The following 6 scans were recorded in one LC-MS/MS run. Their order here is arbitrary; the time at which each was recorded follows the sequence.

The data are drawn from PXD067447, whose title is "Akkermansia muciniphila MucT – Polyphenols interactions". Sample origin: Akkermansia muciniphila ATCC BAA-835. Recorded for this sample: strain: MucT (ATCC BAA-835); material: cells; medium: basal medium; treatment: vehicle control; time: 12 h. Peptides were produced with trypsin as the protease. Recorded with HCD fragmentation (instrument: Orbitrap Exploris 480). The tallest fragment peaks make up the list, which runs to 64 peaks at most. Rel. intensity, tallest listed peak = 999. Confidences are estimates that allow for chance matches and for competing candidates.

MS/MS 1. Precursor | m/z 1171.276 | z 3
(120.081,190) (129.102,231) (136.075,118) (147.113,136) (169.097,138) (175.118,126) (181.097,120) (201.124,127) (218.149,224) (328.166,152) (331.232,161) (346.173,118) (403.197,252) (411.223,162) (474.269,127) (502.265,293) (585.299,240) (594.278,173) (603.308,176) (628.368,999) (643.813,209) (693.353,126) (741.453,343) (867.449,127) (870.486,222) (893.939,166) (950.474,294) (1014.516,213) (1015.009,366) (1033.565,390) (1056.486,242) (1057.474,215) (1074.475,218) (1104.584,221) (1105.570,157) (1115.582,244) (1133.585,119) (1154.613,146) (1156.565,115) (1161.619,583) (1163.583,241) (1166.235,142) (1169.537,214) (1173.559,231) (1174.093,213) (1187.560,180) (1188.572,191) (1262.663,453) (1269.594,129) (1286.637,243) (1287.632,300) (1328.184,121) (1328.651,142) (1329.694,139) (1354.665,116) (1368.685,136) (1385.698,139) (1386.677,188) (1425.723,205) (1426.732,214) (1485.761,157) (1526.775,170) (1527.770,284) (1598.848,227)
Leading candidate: MLEQIDENTIVVVPTFGVTYTGAYELPAEIAK
Confidence in the match: confident
Peak assignments:
| m/z | ion |
|---|---|
| 628.368 | y6 |
| 1161.619 | y11 |
| 1262.663 | y12 |
| 1033.565 | y9 |
| 1015.009 | y19²⁺ isotope |
| 741.453 | y7 |
| 1287.632 | b11 isotope |
| 502.265 | internal PTFGV |
| 1527.770 | y14 isotope |
| 403.197 | internal PTFG |
| 1286.637 | b11 |
| 1056.486 | b9-H2O |
| 129.102 | y1-H2O |
| 218.149 | y2 |
| 870.486 | y8 |
| 1104.584 | y10 |
| 1074.475 | b9 |
| 1169.537 | b10-H2O |
| 1426.732 | y13 isotope |
| 1014.516 | y19²⁺ |
| 1425.723 | y13 |
| 1188.572 | b10 isotope |
| 120.081 | immonium F |
| 1187.560 | b10 |
| 1526.775 | y14 |
| 411.223 | internal ELPA |
| 331.232 | y3 |
| 1154.613 | y22-NH3²⁺ |
| 1385.698 | b12 |
| 169.097 | internal PA |
| 1368.685 | b12-NH3 |
| 147.113 | y1 |
| 1269.594 | b11-NH3 |
| 201.124 | y2-NH3 |
| 346.173 | a3 |
| 136.075 | immonium Y |
Recorded at 49.9 min

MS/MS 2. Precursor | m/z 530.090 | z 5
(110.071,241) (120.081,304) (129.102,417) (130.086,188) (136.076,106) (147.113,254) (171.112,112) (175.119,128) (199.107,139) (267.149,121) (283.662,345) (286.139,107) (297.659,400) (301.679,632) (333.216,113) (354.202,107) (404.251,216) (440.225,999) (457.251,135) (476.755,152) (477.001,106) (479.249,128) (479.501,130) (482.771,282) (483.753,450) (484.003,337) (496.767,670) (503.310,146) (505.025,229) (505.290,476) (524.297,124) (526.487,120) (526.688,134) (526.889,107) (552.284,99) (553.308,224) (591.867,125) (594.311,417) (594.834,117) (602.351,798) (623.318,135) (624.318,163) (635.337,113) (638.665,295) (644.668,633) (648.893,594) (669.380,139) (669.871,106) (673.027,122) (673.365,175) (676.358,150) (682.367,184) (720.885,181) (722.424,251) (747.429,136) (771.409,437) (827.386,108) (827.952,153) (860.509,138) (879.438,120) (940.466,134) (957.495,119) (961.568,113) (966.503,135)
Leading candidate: TRQAHIGDIITCHIRESIPTASVK
Confidence in the match: confident
Peak assignments:
| m/z | ion |
|---|---|
| 440.225 | b8²⁺ |
| 602.351 | y6 |
| 496.767 | b9²⁺ |
| 644.668 | b17³⁺ |
| 301.679 | y6²⁺ |
| 771.409 | y14²⁺ |
| 594.311 | b5 |
| 129.102 | y1-H2O |
| 297.659 | b5²⁺ |
| 147.113 | y1 |
| 110.071 | immonium H |
| 553.308 | b10²⁺ |
| 404.251 | y4 |
| 130.086 | y1-NH3 |
| 682.367 | b18³⁺ |
| 720.885 | y13²⁺ |
| 827.952 | y15²⁺ |
| 199.107 | internal PT |
| 669.380 | y12²⁺ |
| 457.251 | b4 |
| 966.503 | b17²⁺ |
| 526.688 | precursor-NH3⁵⁺ |
| 879.438 | b8 |
| 526.487 | precursor-H2O⁵⁺ |
| 957.495 | b17-H2O²⁺ |
| 594.834 | b11-H2O²⁺ |
| 333.216 | y3 |
| 171.112 | internal IG |
| 354.202 | b6²⁺ |
| 526.889 | precursor-NH3⁵⁺ isotope |
| 286.139 | internal IGD |
Recorded at 28.2 min

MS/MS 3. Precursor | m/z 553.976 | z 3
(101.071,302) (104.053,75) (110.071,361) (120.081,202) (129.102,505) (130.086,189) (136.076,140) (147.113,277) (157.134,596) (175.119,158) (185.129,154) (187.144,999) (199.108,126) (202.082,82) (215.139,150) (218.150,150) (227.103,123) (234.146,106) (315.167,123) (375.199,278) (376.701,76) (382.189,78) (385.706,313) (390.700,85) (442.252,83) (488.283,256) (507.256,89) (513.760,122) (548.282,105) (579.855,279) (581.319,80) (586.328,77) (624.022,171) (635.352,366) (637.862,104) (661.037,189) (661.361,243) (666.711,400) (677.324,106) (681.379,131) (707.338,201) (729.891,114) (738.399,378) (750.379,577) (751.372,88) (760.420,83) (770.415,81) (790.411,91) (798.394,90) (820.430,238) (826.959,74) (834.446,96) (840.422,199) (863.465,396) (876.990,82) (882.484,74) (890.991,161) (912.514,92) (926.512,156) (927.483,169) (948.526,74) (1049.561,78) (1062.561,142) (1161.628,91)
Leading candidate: AINSLVNKLAECGLSK
Confidence in the match: confident
Peak assignments:
| m/z | ion |
|---|---|
| 157.134 | a2 |
| 129.102 | y1-H2O |
| 738.399 | y14²⁺ |
| 147.113 | y1 |
| 820.430 | y8 |
| 707.338 | y7 |
| 130.086 | y1-NH3 |
| 185.129 | b2 |
| 1062.561 | y10 |
| 681.379 | y13²⁺ |
| 315.167 | internal INS |
| 729.891 | y14-NH3²⁺ |
| 234.146 | y2 |
| 637.862 | y12²⁺ |
| 1161.628 | y11 |
| 507.256 | y5 |
| 581.319 | y11²⁺ |
| 948.526 | y9 |
Recorded at 34.5 min

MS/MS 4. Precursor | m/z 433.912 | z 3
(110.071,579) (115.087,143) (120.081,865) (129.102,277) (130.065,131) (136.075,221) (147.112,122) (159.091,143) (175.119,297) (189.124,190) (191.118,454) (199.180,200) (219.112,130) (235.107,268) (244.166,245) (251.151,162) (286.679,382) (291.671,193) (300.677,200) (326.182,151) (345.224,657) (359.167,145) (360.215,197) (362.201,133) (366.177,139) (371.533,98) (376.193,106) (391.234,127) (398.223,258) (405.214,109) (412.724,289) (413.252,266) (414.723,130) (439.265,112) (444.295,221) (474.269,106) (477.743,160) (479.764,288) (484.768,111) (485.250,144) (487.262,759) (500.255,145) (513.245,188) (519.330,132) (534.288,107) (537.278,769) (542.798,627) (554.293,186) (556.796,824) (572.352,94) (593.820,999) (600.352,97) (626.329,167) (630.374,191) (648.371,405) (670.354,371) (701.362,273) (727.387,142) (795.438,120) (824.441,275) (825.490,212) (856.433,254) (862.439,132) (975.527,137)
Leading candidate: LLDRGDWVGIR
Confidence in the match: confident
Peak assignments:
| m/z | ion |
|---|---|
| 593.820 | y10²⁺ |
| 537.278 | y9²⁺ |
| 345.224 | y3 |
| 670.354 | b6 |
| 175.119 | y1 |
| 479.764 | y8²⁺ |
| 856.433 | b7 |
| 444.295 | y4 |
| 199.180 | a2 |
| 630.374 | y5 |
| 159.091 | immonium W |
| 727.387 | y6-H2O |
Recorded at 27.7 min

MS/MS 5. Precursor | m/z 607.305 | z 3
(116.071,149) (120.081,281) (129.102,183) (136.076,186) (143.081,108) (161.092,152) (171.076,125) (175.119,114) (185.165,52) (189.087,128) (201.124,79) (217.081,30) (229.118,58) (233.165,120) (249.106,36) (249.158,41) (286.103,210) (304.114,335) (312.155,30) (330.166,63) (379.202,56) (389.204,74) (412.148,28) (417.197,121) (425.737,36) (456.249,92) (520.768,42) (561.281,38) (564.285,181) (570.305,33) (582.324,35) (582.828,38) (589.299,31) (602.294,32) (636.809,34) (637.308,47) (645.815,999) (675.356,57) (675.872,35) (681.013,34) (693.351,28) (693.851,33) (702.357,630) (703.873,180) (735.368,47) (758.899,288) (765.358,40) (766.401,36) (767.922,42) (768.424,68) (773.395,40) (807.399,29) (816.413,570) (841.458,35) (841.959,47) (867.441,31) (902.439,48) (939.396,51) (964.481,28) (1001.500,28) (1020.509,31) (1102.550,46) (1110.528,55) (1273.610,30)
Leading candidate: STDLIYSEQGRFFTR
Confidence in the match: confident
Peak assignments:
| m/z | ion |
|---|---|
| 645.815 | y10²⁺ |
| 702.357 | y11²⁺ |
| 816.413 | y13²⁺ |
| 304.114 | b3 |
| 758.899 | y12²⁺ |
| 120.081 | immonium F |
| 286.103 | b3-H2O |
| 136.076 | immonium Y |
| 564.285 | y9²⁺ |
| 161.092 | a2 |
| 189.087 | b2 |
| 171.076 | b2-H2O |
| 417.197 | b4 |
| 175.119 | y1 |
| 456.249 | y7²⁺ |
| 201.124 | internal DL-CO |
| 389.204 | a4 |
| 330.166 | internal TDL |
| 229.118 | internal DL |
| 1110.528 | y9-NH3 |
| 637.308 | y10-NH3²⁺ |
| 520.768 | y8²⁺ |
| 766.401 | y6-NH3 |
| 636.809 | y10-H2O²⁺ |
| 570.305 | y4 |
| 312.155 | internal TDL-H2O |
| 217.081 | internal TD |
| 693.351 | b6 |
Recorded at 29.6 min

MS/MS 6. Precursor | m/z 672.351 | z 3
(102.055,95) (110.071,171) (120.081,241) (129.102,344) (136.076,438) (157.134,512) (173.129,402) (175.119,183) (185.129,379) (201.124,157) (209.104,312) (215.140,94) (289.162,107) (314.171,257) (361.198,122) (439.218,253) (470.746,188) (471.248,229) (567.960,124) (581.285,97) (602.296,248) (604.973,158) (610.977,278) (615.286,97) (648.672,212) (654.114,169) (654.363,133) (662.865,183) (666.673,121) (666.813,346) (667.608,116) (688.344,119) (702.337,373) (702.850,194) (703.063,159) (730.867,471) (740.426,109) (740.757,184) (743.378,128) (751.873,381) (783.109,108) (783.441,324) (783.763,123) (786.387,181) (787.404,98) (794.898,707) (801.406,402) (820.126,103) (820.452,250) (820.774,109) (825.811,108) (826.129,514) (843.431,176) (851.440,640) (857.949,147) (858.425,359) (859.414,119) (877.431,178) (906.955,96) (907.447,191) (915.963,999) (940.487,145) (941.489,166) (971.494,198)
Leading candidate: ALEIQKELRQMEQENR
Confidence in the match: confident
Peak assignments:
| m/z | ion |
|---|---|
| 915.963 | y14²⁺ |
| 794.898 | y12²⁺ |
| 851.440 | y13²⁺ |
| 157.134 | a2 |
| 730.867 | y11²⁺ |
| 185.129 | b2 |
| 610.977 | y14³⁺ |
| 314.171 | b3 |
| 602.296 | y9²⁺ |
| 648.672 | y15³⁺ |
| 907.447 | y14-NH3²⁺ |
| 175.119 | y1 |
| 786.387 | y12-NH3²⁺ |
| 567.960 | y13³⁺ |
| 666.673 | precursor-NH3³⁺ |
| 289.162 | y2 |
| 906.955 | y14-H2O²⁺ |
| 102.055 | immonium E |
Recorded at 29.0 min